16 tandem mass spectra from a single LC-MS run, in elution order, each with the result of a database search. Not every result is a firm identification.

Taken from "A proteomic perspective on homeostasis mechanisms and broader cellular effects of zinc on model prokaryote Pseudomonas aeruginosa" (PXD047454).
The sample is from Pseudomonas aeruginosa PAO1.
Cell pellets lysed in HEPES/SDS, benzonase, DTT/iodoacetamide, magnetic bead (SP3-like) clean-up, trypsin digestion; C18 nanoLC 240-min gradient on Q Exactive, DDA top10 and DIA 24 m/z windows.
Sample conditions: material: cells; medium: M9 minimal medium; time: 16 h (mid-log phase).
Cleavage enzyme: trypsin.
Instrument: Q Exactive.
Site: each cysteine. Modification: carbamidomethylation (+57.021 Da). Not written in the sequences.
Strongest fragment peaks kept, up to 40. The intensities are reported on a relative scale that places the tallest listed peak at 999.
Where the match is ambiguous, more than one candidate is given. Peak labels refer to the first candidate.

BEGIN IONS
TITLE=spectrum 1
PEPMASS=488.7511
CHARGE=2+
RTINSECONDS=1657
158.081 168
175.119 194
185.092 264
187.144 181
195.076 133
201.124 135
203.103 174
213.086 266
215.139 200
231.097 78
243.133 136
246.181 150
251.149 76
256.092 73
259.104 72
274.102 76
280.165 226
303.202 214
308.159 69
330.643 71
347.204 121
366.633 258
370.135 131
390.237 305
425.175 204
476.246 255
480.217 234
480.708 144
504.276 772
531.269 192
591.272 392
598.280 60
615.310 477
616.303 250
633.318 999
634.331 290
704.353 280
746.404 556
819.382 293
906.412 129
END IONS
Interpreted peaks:
m/z 246.18: y2 +VK
m/z 303.20: y3 +G
m/z 390.24: y4 +S
m/z 504.28: y5 +N
m/z 633.32: y6 +E
m/z 746.40: y7 +L
m/z 231.10: b2 +ET
m/z 615.31: y6-H2O
m/z 308.16: y6-H2O(2+)
m/z 213.09: b2-H2O
m/z 203.10: a2
m/z 187.14: TL-CO internal
m/z 215.14: TL internal
m/z 243.13: LE internal
m/z 259.10: NSG internal
Sequence: ETLENSGVK
Match confidence: 99%
Modified residues: none
Protein: LPS-assembly lipoprotein LptE (lptE, Q9HX32)

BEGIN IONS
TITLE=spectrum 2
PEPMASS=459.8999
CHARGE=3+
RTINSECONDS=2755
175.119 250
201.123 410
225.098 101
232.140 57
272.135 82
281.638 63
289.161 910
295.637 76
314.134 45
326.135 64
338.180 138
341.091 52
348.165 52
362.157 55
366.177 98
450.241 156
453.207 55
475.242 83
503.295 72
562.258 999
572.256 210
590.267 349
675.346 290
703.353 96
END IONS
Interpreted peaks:
m/z 175.12: y1 +R
m/z 289.16: y2 +N
m/z 562.26: y5 +TGD
m/z 675.35: y6 +I
m/z 338.18: y6(2+)
m/z 366.18: b3 +DIH
m/z 453.21: b4 +S
m/z 590.27: b5 +H
m/z 295.64: b5(2+)
m/z 703.35: b6 +L
m/z 272.14: y2-NH3
m/z 348.17: b3-H2O
m/z 572.26: b5-H2O
m/z 450.24: b8-H2O(2+)
m/z 201.12: a2
m/z 225.10: HS internal
m/z 362.16: HSH internal
m/z 475.24: IHSH internal
Sequence: DIHSHLITGDNR
Match confidence: 99%
Modified residues: none
Protein: P-type Cu(2+) transporter (PA3920, Q9HX93)

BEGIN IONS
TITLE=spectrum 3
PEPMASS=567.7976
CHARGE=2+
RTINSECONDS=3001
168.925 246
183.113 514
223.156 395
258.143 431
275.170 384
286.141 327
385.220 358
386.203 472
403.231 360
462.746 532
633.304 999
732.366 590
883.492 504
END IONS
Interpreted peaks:
m/z 275.17: y2 +QK
m/z 403.23: y3 +Q
m/z 462.75: y8(2+)
m/z 633.30: b6
m/z 732.37: b7 +V
m/z 258.14: y2-NH3
m/z 385.22: y3-H2O
m/z 386.20: y3-NH3
m/z 183.11: a2
m/z 286.14: LGD internal
Sequence: (pyro)-QVLGDHVQQK
Match confidence: 90%
Modified residues: cyclisation to pyroglutamate on the N-terminus
Protein: Alanine--tRNA ligase (alaS, Q9I553)

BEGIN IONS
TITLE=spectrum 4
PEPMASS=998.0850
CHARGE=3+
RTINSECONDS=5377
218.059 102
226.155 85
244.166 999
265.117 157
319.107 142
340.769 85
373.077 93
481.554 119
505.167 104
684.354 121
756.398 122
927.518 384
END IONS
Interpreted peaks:
m/z 244.17: y2 +PK
m/z 927.52: y8
m/z 218.06: b2 +CG
m/z 319.11: b3 +T
m/z 505.17: b5 +AD
m/z 226.16: y2-H2O
m/z 265.12: TY internal
m/z 684.35: PTELKD internal
Sequence: CGTADQYGDNCEACGATYAPTELKDPK
Match confidence: 60%

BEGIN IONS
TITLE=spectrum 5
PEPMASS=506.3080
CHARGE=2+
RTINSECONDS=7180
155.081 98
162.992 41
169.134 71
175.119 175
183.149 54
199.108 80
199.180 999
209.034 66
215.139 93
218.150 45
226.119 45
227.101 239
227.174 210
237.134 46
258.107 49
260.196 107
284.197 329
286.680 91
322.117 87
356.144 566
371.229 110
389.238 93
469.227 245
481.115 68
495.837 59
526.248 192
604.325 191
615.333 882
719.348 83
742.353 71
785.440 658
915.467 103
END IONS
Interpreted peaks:
m/z 260.20: y2 +IK
m/z 389.24: y3 +E
m/z 615.33: y5 +PE
m/z 785.44: y7 +GL
m/z 227.17: b2 +LI
m/z 284.20: b3 +G
m/z 371.23: y3-H2O
m/z 199.18: a2
m/z 199.11: PE-CO internal
m/z 227.10: PE internal
m/z 356.14: PEE internal
m/z 469.23: LPEE internal
Sequence: LIGLPEEIK
Match confidence: 99%
Modified residues: none
Protein: Probable chromosome-partitioning protein ParB (spoOJ, Q9HT12)

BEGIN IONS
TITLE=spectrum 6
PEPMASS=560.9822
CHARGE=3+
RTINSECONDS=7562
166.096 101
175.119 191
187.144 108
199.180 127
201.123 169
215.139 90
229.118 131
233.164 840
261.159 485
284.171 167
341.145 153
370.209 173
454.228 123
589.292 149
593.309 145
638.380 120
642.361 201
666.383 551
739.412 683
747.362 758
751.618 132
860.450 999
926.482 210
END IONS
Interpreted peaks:
m/z 284.17: y2 +HK
m/z 642.36: y6
m/z 739.41: y7 +P
m/z 370.21: y7(2+)
m/z 454.23: b5
m/z 666.38: b7 +LV
m/z 341.15: PAGD internal
m/z 593.31: PGTSLH internal
Sequence: LPAGDLVLYPGTSLHK
Match confidence: 90%
Modified residues: none
Protein: PKHD-type hydroxylase PiuC (piuC, Q9HVQ7)

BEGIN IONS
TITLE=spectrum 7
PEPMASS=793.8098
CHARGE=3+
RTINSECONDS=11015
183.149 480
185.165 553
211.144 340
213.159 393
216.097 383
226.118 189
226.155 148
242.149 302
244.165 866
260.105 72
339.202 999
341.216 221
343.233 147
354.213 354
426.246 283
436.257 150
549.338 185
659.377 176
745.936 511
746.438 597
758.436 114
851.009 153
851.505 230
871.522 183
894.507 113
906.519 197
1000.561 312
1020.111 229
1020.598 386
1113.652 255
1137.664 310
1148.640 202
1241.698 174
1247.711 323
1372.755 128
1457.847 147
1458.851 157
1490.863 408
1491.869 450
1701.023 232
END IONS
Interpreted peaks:
m/z 244.17: y2 +PK
m/z 343.23: y3 +V
m/z 1137.66: y10
m/z 1490.86: y14
m/z 745.94: y14(2+)
m/z 1701.02: y16 +PI
m/z 851.01: y16(2+)
m/z 1020.11: y19(2+) +PLQ
m/z 213.16: b2 +VL
m/z 341.22: b3 +Q
m/z 226.16: y2-H2O
m/z 906.52: y17-NH3(2+)
m/z 185.17: a2
m/z 226.12: PGA internal
m/z 339.20: LQP internal
m/z 354.21: PGAK internal
m/z 436.26: PLQP internal
m/z 549.34: PLQPI internal
m/z 746.44: y14(2+)+i
m/z 851.51: y16(2+)+i
m/z 1491.87: y14+i
Sequence: VLQPLQPIPGAKPWGVLLEVPK
Match confidence: 90%
Modified residues: none
Protein: Methyl-accepting chemotaxis protein TlpQ (tlpQ, Q9I0I4)

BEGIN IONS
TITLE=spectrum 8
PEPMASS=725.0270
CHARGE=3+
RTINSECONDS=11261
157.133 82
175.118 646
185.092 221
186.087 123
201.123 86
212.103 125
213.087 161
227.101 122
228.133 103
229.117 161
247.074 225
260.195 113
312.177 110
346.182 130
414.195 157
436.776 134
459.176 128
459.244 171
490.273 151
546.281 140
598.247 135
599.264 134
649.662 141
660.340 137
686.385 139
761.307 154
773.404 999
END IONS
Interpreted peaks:
m/z 175.12: y1 +R
m/z 312.18: y2 +H
m/z 459.24: y3 +F
m/z 773.40: y6 +SQV
m/z 213.09: b2 +DP
m/z 598.25: b6
m/z 761.31: b7 +Y
m/z 185.09: a2
m/z 186.09: GQ internal
m/z 201.12: IS internal
m/z 227.10: PE internal
m/z 228.13: QV internal
m/z 229.12: DL internal
m/z 414.20: LGQD internal
Sequence: DPEGAQYLGQDLISQVFHR
Match confidence: 90%
Modified residues: none
Protein: Dehydrogenase (PA2817, Q9I026)

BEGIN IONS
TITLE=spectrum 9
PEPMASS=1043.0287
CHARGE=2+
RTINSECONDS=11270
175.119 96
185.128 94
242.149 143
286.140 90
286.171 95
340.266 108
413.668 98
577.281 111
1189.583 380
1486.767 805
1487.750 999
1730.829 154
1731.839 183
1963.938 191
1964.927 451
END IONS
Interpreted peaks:
m/z 175.12: y1 +R
m/z 577.28: y5
m/z 1189.58: y11
m/z 1486.77: y14 +PSL
m/z 1730.83: y16 +DE
m/z 185.13: b2 +AL
m/z 242.15: b3 +G
m/z 286.14: GLD internal
m/z 1731.84: y16+i
Sequence: ALGLDEPSLGEEAIIEAMAR
Match confidence: 90%
Modified residues: none
Protein: Arsenate reductase (PA0950, Q9I508)

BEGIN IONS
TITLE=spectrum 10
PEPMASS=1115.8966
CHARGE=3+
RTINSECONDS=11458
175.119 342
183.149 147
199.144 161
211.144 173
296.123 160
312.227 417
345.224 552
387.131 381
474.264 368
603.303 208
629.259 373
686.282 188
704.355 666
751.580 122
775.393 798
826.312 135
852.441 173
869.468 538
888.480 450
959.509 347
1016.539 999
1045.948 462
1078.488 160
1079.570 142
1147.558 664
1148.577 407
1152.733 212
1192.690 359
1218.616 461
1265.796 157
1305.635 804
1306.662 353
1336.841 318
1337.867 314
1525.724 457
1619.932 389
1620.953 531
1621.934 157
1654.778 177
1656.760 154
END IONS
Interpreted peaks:
m/z 175.12: y1 +R
m/z 345.22: y3 +GL
m/z 474.26: y4 +E
m/z 603.30: y5 +E
m/z 704.36: y6 +T
m/z 775.39: y7 +A
m/z 888.48: y8 +L
m/z 959.51: y9 +A
m/z 1016.54: y10 +G
m/z 1147.56: y11 +M
m/z 1218.62: y12 +A
m/z 1305.64: y13 +S
m/z 1525.72: y15 +GY
m/z 1654.78: y16 +E
m/z 199.14: b2 +VV
m/z 312.23: b3 +I
m/z 869.47: b9
m/z 1192.69: b12 +PIL
m/z 852.44: b9-NH3
m/z 183.15: PI-CO internal
m/z 211.14: PI internal
m/z 387.13: PEC internal
m/z 629.26: PECIE internal
m/z 686.28: PECIEG internal
Sequence: VVIVGNSEAPILPECIEGYSAMGALATEEGLR
Match confidence: 99%
Modified residues: only the fixed ones
Protein: Beta-ketoacyl-[acyl-carrier-protein] synthase FabY (fabY, Q9HU15)

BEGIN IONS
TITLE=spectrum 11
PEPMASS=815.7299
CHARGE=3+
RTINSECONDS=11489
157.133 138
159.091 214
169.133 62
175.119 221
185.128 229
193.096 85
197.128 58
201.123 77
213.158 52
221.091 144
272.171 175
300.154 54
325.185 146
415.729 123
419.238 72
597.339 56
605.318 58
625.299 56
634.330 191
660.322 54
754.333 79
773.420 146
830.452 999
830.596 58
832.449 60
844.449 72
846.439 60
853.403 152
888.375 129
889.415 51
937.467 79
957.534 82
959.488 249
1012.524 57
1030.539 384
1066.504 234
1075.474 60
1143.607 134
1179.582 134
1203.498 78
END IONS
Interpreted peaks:
m/z 175.12: y1 +R
m/z 634.33: y5
m/z 830.45: y7 +PV
m/z 415.73: y7(2+)
m/z 959.49: y8 +E
m/z 1030.54: y9 +A
m/z 1143.61: y10 +L
m/z 1066.50: y18(2+)
m/z 185.13: b2 +IA
m/z 888.38: b8
m/z 1203.50: b10 +WE
m/z 1012.52: y9-H2O
m/z 157.13: a2
m/z 169.13: PV-CO internal
m/z 197.13: PV internal
m/z 201.12: TV internal
m/z 213.16: VL internal
m/z 300.15: LDA internal
m/z 325.19: PVQ internal
m/z 159.09: Imm-W
Sequence: IAEDLDACWEVLAEPVQTVMR
Match confidence: 99%
Modified residues: only the fixed ones
Protein: Adenylosuccinate lyase (purB, Q9I0K9)
Probable co-eluting peptide: ALHTSDEVLNDAIEANFWFPR (3+, m/z 815.73): y2 272.17, y3 419.24, y4 605.32, b7 754.33, b8 853.40, y7 937.47, y9 1179.58

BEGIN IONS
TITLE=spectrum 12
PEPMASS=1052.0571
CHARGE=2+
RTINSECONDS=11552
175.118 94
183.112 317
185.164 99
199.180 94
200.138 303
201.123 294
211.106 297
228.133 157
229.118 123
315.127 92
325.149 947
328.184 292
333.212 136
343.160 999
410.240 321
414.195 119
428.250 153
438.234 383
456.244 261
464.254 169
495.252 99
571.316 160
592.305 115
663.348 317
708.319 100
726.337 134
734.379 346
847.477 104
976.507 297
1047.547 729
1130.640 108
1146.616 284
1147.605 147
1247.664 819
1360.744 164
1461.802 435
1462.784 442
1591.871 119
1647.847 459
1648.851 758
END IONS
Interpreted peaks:
m/z 333.21: y3 +SVK
m/z 464.25: y4 +M
m/z 592.31: y5 +Q
m/z 663.35: y6 +A
m/z 734.38: y7 +A
m/z 847.48: y8 +L
m/z 976.51: y9 +E
m/z 1047.55: y10 +A
m/z 1146.62: y11 +V
m/z 1247.66: y12 +T
m/z 1360.74: y13 +I
m/z 1461.80: y14 +T
m/z 1647.85: y16 +GE
m/z 229.12: b2 +EV
m/z 343.16: b3 +N
m/z 456.24: b4 +I
m/z 211.11: b2-H2O
m/z 325.15: b3-H2O
m/z 438.23: b4-H2O
m/z 495.25: b5-H2O
m/z 201.12: a2
m/z 428.25: a4
m/z 200.14: NI-CO internal
m/z 228.13: NI internal
m/z 414.20: NIGE internal
m/z 1648.85: y16+i
Sequence: EVNIGETITVAELAAQMSVK
Match confidence: 99%
Modified residues: none
Protein: Translation initiation factor IF-2 (infB, Q9HV55)

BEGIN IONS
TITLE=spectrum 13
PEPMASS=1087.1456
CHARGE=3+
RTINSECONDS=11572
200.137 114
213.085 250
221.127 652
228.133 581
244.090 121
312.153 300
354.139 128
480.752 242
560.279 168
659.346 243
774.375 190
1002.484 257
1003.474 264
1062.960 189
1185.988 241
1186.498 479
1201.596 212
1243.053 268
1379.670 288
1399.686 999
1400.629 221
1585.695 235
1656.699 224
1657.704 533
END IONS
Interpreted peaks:
m/z 560.28: y5
m/z 659.35: y6 +V
m/z 774.38: y7 +D
m/z 1002.48: y9 +LD
m/z 1585.70: y14
m/z 1656.70: y15 +A
m/z 1062.96: y19(2+)
m/z 1185.99: y21(2+) +MD
m/z 228.13: b2 +LN
m/z 1003.47: b9-NH3
m/z 1657.70: b15-NH3
m/z 200.14: a2
m/z 244.09: NE internal
m/z 1186.50: y21(2+)+i
Sequence: LNESFANLMDYGFTAGMEEHLDDVAQGER
Match confidence: 90%
Modified residues: none
Protein: DNA topoisomerase 1 (topA, Q9HZJ5)

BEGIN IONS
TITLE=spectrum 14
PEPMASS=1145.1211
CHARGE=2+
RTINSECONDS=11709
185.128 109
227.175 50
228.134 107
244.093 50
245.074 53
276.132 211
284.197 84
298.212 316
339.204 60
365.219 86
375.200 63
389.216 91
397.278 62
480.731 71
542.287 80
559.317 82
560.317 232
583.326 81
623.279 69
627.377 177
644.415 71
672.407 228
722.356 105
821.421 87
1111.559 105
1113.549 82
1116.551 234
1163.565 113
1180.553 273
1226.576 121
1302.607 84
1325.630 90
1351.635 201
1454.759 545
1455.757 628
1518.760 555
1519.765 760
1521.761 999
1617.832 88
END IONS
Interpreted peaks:
m/z 623.28: y5
m/z 722.36: y6 +V
m/z 821.42: y7 +V
m/z 1180.55: y10 +PFD
m/z 1518.76: y14
m/z 1617.83: y15 +V
m/z 185.13: b2 +AL
m/z 298.21: b3 +L
m/z 672.41: b6 +FQV
m/z 1454.76: y14-CH4SO
m/z 644.42: a6
m/z 339.20: PAGL internal
m/z 375.20: FQV internal
m/z 389.22: LFQ internal
m/z 583.33: PAGLPF internal
m/z 1455.76: y14-CH4SO+i
m/z 1519.77: y14+i
Sequence: ALLFQVVPAGLPFDVVNQSM(ox)K
Match confidence: 90%
Modified residues: oxidation on M20
Protein: DNA-directed RNA polymerase subunit beta' (rpoC, Q9HWC9)

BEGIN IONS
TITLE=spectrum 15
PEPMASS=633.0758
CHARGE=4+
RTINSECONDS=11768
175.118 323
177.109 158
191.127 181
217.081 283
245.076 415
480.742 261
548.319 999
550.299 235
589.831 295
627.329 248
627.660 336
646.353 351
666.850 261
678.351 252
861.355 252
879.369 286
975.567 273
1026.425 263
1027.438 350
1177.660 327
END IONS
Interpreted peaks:
m/z 175.12: y1 +R
m/z 548.32: y4 +PYL
m/z 975.57: y8
m/z 1177.66: y10 +TT
m/z 646.35: y11(2+) +N
m/z 879.37: b7
m/z 1026.43: b8 +F
m/z 861.36: b7-H2O
m/z 217.08: TD internal
Sequence: YREPDMSFVINTTDALKPYLR
Match confidence: 90%
Modified residues: none
Protein: UDP-N-acetyl-D-glucosamine 6-dehydrogenase (wbpA, G3XD94)

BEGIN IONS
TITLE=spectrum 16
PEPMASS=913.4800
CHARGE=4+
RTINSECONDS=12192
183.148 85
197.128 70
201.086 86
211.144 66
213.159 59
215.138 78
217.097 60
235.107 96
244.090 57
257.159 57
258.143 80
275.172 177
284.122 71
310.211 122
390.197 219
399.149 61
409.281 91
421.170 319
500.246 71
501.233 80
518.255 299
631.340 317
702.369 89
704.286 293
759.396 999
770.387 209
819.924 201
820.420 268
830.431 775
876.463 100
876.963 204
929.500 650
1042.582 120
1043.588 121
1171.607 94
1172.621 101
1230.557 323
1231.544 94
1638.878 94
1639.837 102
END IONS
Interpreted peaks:
m/z 275.17: y2 +QK
m/z 390.20: y3 +D
m/z 518.26: y4 +Q
m/z 631.34: y5 +L
m/z 702.37: y6 +A
m/z 759.40: y7 +G
m/z 830.43: y8 +A
m/z 929.50: y9 +V
m/z 1042.58: y10 +I
m/z 235.11: b2 +FS
m/z 421.17: b4 +AD
m/z 704.29: b7 +PAD
m/z 1230.56: b12
m/z 770.39: b15(2+) +PLV
m/z 819.92: b16(2+) +V
m/z 876.46: b17(2+) +L
m/z 257.16: y2-H2O
m/z 258.14: y2-NH3
m/z 500.25: y4-H2O
m/z 501.23: y4-NH3
m/z 217.10: b2-H2O
m/z 183.15: PL-CO internal
m/z 197.13: VP internal
m/z 201.09: AE internal
m/z 211.14: PL internal
m/z 213.16: LV internal
m/z 244.09: QD internal
m/z 284.12: ADP internal
m/z 310.21: VPL internal
m/z 399.15: DPAD internal
m/z 409.28: VPLV internal
m/z 820.42: b16(2+)+i
m/z 876.96: b17(2+)+i
m/z 1043.59: y10+i
Sequence: FSADPADPSDKVPLVVLINGGSASAAEIVAGALQDQK
Match confidence: 90%
Modified residues: none
Protein: Probable carboxyl-terminal protease (PA5134, Q9HU50)